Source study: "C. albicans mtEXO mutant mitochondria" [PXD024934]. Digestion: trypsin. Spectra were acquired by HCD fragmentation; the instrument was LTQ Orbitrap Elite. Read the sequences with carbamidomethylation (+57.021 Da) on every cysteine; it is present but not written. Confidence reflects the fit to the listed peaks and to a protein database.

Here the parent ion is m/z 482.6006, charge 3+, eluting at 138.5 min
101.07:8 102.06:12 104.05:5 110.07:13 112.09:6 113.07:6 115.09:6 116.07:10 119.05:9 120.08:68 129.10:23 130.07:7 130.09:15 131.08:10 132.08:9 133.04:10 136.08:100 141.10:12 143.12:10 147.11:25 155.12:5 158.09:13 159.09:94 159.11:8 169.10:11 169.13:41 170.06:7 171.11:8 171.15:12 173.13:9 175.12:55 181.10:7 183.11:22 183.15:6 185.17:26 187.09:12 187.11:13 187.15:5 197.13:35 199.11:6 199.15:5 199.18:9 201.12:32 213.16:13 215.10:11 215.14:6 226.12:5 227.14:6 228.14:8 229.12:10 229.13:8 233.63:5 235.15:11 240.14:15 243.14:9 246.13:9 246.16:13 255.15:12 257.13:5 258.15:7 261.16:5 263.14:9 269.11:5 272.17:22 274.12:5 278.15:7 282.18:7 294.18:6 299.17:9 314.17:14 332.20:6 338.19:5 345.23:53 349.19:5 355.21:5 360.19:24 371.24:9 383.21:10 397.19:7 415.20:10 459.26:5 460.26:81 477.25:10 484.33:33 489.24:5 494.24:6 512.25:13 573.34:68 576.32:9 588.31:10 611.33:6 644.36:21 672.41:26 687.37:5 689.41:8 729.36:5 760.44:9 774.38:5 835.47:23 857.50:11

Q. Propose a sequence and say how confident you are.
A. EVWPVYVLDVAR
Chance of being right: 99%

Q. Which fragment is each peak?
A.
  102.06 a1+
  112.09 immonium R-NH3
  136.08 immonium Y
  143.12 internal VA-CO
  158.09 y1-NH3+
  159.09 immonium W
  169.13 internal PV-CO
  171.11 internal VA
  175.12 y1+
  185.17 internal VL-CO
  187.11 internal DV-CO
  197.13 internal PV
  201.12 a2+
  213.16 internal VL
  215.10 internal DV
  229.12 b2+
  229.13 y2-NH3+
  235.15 internal VY-CO
  246.16 y2+
  263.14 internal VY
  345.23 y3+
  360.19 internal PVY
  383.21 internal VWP
  397.19 b3-H2O+
  415.20 b3+
  459.26 y8-NH3++
  460.26 y4+
  494.24 b4-H2O+
  512.25 b4+
  573.34 y5+
  611.33 b5+
  672.41 y6+
  687.37 internal PVYVLD
  774.38 b6+
  835.47 y7+

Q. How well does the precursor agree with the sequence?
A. Referenced to the computed m/z of 482.5978, the error is +5.9 ppm.

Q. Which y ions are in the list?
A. y1, y2, y3, y4, y5, y6 and y7.